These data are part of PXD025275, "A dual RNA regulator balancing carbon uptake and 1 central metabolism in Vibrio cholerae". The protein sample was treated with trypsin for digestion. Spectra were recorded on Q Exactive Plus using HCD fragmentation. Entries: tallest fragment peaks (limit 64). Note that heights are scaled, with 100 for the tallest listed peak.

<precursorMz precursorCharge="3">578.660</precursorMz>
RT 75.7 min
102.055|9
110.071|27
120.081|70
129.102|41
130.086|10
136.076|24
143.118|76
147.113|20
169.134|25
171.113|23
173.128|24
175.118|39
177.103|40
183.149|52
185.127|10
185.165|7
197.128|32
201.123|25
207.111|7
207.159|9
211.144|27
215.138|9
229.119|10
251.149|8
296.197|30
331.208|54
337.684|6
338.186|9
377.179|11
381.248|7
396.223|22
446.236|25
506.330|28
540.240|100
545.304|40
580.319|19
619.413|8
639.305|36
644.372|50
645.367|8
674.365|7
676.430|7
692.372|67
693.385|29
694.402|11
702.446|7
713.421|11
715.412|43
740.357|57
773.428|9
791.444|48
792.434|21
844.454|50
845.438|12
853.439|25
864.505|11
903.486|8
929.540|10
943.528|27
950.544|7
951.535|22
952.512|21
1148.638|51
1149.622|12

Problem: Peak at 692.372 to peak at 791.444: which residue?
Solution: The gap is 99.072, which matches valine (V), residue mass 99.068.

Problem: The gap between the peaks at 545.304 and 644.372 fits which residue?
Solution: The two peaks differ by 99.068; this matches valine (V), residue mass 99.068.

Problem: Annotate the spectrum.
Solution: imm E = 102.055, imm H = 110.071, y1 = 175.118, y3 = 331.208, b7-18^2 = 337.684, b3 = 338.186, b8^2 = 396.223, y4 = 446.236, y5 = 545.304, y6 = 644.372, b7-18 = 674.365, b7 = 692.372, b14-18^2 = 693.385, y7 = 715.412, b8-18 = 773.428, b8 = 791.444, y8 = 844.454, y9 = 943.528

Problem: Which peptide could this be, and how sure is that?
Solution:
1) HSLPVTGVVEAVVDGVR | very strong

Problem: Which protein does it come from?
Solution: Adenosine deaminase (add, Q9KNI7), residues 108 to 124.

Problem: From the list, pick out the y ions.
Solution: y1, y3, y4, y5, y6, y7, y8 and y9.

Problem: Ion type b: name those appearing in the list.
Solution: b3, b7 and b8.

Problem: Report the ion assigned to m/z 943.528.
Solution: The identity of the m/z 943.528 peak is y9: the last 9 residues (VEAVVDGVR), charge 1+.